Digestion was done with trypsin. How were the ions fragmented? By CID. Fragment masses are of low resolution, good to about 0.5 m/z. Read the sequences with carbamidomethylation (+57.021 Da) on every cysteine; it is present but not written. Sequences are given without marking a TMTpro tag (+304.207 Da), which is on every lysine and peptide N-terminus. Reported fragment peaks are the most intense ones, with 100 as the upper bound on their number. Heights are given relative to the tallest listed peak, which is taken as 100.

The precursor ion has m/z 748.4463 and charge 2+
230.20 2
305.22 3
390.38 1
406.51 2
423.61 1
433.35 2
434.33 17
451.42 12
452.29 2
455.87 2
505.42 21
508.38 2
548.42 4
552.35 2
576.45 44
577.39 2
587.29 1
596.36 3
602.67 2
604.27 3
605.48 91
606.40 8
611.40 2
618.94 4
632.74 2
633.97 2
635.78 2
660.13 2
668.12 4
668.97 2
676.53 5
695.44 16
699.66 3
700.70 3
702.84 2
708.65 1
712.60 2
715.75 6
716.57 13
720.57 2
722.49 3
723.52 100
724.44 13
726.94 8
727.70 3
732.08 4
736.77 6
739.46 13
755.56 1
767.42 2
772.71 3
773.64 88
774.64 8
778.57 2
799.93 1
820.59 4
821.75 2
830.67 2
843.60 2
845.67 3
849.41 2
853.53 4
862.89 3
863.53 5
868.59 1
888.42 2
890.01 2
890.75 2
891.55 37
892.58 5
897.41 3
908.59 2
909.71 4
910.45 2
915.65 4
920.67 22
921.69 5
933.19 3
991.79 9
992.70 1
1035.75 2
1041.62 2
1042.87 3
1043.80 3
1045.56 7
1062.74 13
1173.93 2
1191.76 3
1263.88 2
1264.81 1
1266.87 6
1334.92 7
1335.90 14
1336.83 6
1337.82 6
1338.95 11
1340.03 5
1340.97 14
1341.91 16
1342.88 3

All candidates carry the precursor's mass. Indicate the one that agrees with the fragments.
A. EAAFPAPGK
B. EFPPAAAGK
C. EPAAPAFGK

Result: A, EAAFPAPGK.

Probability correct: 0.99
Annotated peaks: [(451.42, "y1 +K"), (605.48, "y3 +PG"), (676.53, "y4 +A"), (773.64, "y5 +P"), (920.67, "y6 +F"), (991.79, "y7 +A"), (1062.74, "y8 +A"), (434.33, "b1 +E"), (505.42, "b2 +A"), (576.45, "b3 +A"), (723.52, "b4 +F"), (820.59, "b5 +P"), (891.55, "b6 +A"), (433.35, "y1-H2O"), (548.42, "a3"), (695.44, "a4"), (739.46, "prec-H2O²⁺"), (452.29, "y1 isotope"), (577.39, "b3 isotope"), (606.40, "y3 isotope"), (724.44, "b4 isotope"), (774.64, "y5 isotope"), (821.75, "b5 isotope"), (892.58, "b6 isotope"), (921.69, "y6 isotope"), (992.70, "y7 isotope")]